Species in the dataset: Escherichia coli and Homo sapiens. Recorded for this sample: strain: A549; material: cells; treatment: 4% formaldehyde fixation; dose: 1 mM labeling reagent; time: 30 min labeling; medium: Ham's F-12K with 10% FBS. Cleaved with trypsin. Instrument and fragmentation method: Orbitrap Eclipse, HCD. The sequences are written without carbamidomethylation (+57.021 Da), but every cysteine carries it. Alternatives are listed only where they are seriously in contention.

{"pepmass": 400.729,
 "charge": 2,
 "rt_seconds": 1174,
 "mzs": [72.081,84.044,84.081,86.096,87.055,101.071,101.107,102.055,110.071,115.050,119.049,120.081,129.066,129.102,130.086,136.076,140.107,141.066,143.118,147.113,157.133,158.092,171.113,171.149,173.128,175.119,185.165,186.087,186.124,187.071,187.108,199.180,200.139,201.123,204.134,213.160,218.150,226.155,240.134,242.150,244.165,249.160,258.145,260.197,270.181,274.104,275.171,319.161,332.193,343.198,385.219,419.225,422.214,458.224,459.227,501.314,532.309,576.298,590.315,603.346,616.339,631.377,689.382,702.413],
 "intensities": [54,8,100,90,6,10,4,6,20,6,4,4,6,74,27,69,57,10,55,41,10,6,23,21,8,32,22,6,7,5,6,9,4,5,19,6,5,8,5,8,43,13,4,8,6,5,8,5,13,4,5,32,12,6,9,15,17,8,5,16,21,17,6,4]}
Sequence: K[Propionyl]GTDVPK, probability 0.70; another sequence or form, probability 0.30
Precursor neutral mass: 799.443 Da
Ion assignments: 84.08 [imm K-17]; 129.10 [y1-18]; 72.08 [imm V]; 244.17 [y2]; 147.11 [y1]; 130.09 [y1-17]; 157.13 [a1]; 242.15 [b2]; 226.16 [y2-18]; 458.22 [b4]; 319.16 [b6-17^2]; 101.11 [imm K]; 343.20 [b3]